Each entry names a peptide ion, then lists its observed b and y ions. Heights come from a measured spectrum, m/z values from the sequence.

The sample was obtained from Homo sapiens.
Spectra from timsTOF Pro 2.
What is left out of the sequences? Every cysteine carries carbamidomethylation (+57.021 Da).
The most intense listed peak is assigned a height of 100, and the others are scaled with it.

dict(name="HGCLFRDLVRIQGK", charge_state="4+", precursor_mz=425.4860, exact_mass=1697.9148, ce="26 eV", masses=[443.703, 627.830, 386.190, 445.277, 355.118, 407.269, 672.909, 616.367, 500.245, 615.271, 1098.551, 601.378, 468.202, 700.446, 332.193], heights=[100, 92, 81, 69, 67, 63, 63, 61, 59, 59, 51, 50, 49, 42, 37], ion=["b7++", "b10++", "b6++", "y4", "b3", "y7++", "y11++", "y10++", "b8++", "b5", "b9", "y5", "b4", "y6", "y3"])

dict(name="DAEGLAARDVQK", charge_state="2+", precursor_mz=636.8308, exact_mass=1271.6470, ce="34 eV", masses=[628.294, 787.442, 373.135, 957.548, 645.368, 374.240, 899.422, 900.526, 316.114, 489.267, 998.490, 1086.590, 1126.549, 716.405], heights=[100, 82, 79, 77, 71, 71, 71, 68, 61, 60, 49, 28, 9, 8], ion=["b7", "y7", "b4", "y9", "y5", "y3", "b9", "y8", "b3", "y4", "b10", "y10", "b11", "y6"])

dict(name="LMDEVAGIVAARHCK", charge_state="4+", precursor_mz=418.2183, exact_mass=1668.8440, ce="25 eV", masses=[477.769, 489.201, 506.279, 421.227, 671.341, 307.143, 591.332, 541.798, 371.693, 588.270, 1011.552, 716.328, 245.132, 713.367, 742.378, 841.446], heights=[100, 66, 63, 50, 47, 45, 45, 44, 44, 41, 34, 29, 26, 26, 20, 8], ion=["y8++", "b4", "y9++", "y7++", "y5", "y2", "y11++", "y10++", "y6++", "b5", "y9", "b7", "b2", "y13++", "y6", "y7"])